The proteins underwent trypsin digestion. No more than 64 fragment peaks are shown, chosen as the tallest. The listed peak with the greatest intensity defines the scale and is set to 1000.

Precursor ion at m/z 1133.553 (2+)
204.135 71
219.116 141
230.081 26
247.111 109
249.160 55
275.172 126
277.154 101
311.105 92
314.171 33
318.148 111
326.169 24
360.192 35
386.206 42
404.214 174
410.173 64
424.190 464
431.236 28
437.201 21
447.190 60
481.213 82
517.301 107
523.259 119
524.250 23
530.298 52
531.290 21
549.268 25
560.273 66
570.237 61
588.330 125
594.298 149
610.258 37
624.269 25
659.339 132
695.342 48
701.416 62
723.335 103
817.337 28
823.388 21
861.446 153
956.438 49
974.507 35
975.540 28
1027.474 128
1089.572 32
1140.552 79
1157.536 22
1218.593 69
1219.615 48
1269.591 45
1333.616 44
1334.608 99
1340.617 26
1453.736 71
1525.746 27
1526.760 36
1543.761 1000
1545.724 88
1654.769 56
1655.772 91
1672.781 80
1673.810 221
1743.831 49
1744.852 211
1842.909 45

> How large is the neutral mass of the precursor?
Computed: 2265.091 Da. Method: (m/z − 1.00728) × 2.

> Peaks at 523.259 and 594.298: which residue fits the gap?
gap=71.039; residue=alanine (A); residue mass=71.037

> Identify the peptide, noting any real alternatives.
LYM[+15.9949]VAEPLDEDLC[+57.0215]LAIEAGK [99%]

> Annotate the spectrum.
204.135 -> y2, 219.116 -> internal M[+15.9949]V-28, 247.111 -> internal M[+15.9949]V, 249.160 -> a2, 275.172 -> y3, 277.154 -> b2, 311.105 -> internal YM[+15.9949], 314.171 -> internal AIE, 318.148 -> internal M[+15.9949]VA, 326.169 -> internal PLD, 360.192 -> b3-64, 386.206 -> y4-18, 404.214 -> y4, 410.173 -> internal YM[+15.9949]V, 424.190 -> b3, 447.190 -> internal M[+15.9949]VAE, 481.213 -> internal YM[+15.9949]VA, 517.301 -> y5, 523.259 -> b4, 530.298 -> b5-64, 570.237 -> internal PLDED, 588.330 -> y6, 594.298 -> b5, 659.339 -> b6-64, 695.342 -> a6, 701.416 -> y7, 723.335 -> b6, 861.446 -> y8, 1089.572 -> y10, 1218.593 -> y11, 1333.616 -> y12, 1525.746 -> y14-18, 1526.760 -> y14-17, 1543.761 -> y14, 1654.769 -> y15-18, 1655.772 -> y15-17, 1672.781 -> y15, 1743.831 -> y16, 1842.909 -> y17

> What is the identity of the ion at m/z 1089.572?
m/z 1089.572 = y10; the last 10 residues (DLCLAIEAGK), charge 1+.

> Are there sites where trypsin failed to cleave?
The peptide contains none.